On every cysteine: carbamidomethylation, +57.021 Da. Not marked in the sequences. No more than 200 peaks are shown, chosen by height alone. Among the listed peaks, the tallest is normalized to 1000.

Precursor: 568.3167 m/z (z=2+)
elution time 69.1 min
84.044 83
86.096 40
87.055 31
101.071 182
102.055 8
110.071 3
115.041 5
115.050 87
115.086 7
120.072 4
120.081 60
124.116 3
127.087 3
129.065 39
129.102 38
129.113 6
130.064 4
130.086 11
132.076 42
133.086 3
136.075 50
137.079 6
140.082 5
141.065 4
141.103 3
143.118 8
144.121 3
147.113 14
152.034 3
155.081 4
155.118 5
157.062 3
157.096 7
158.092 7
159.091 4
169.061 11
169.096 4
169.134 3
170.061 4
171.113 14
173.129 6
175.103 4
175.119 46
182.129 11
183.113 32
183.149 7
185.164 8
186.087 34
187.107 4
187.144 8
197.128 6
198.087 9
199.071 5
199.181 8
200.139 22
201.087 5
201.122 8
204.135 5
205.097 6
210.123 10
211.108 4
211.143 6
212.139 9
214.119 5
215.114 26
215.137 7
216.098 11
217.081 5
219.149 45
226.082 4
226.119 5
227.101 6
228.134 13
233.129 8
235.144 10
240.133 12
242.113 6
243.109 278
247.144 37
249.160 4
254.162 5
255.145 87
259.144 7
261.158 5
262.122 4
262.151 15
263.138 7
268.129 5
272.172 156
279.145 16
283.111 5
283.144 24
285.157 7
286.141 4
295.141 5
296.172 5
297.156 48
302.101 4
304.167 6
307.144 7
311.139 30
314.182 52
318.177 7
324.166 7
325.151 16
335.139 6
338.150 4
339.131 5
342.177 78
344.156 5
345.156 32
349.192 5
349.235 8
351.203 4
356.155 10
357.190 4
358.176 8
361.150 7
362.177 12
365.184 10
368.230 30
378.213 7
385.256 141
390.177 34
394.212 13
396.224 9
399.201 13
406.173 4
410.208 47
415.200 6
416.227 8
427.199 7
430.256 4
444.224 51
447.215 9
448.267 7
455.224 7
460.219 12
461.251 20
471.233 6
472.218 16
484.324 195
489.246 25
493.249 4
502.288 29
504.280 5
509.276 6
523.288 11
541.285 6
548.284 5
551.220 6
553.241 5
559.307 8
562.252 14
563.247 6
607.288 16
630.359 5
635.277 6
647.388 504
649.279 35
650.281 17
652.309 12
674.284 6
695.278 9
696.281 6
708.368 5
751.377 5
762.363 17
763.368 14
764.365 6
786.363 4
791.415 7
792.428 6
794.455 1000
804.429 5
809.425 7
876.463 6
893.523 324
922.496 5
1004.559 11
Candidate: GGQVFYVLPR
ID confidence: almost certain
PTMs: none; Elemental formula: C54H82N14O13; Calculated monoisotopic mass: 1134.6186 Da; Precursor error: +0.2 ppm; Intensity explained: 77%; Bond coverage: 8 of 9; From protein: Uncharacterized protein (KIW84_033081, A0A9D4XV02); Location: 481-490; Precursor neutral mass: 1134.619 Da
Annotation: 175.12 = y1 | 272.17 = y2 | 385.26 = y3 | 484.32 = y4 | 647.39 = y5 | 794.46 = y6 | 893.52 = y7 | 115.05 = b2 | 243.11 = b3 | 342.18 = b4 | 489.25 = b5 | 652.31 = b6 | 751.38 = b7 | 158.09 = y1-NH3 | 254.16 = y2-H2O | 255.15 = y2-NH3 | 368.23 = y3-NH3 | 630.36 = y5-NH3 | 1004.56 = y8-NH3 | 226.08 = b3-NH3 | 324.17 = b4-H2O | 325.15 = b4-NH3 | 471.23 = b5-H2O | 472.22 = b5-NH3 | 635.28 = b6-NH3 | 87.06 = a2 | 215.11 = a3 | 314.18 = a4 | 461.25 = a5 | 559.31 = precursor-H2O^2+ | 183.15 = internal LP-CO | 186.09 = internal GQ | 200.14 = internal QV-CO | 211.14 = internal LP | 219.15 = internal VF-CO | 228.13 = internal QV | 235.14 = internal YV-CO | 247.14 = internal VF | 263.14 = internal YV | 283.14 = internal FY-CO | 285.16 = internal GQV | 311.14 = internal FY | 410.21 = internal VFY | 509.28 = internal VFYV | 523.29 = internal FYVL | 84.04 = immonium Q-NH3 | 86.10 = immonium L/I | 101.07 = immonium Q | 120.08 = immonium F | 129.11 = immonium R | 136.08 = immonium Y | 137.08 = immonium Y isotope

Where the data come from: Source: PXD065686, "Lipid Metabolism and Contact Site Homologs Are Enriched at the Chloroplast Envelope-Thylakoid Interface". Biological source: Lathyrus oleraceus. Conditions of this sample: material: chloroplast membrane fraction; extract: sucrose gradient membrane fraction, in-gel tryptic digest. Proteolysis was carried out with trypsin. Acquisition was done on Orbitrap Eclipse.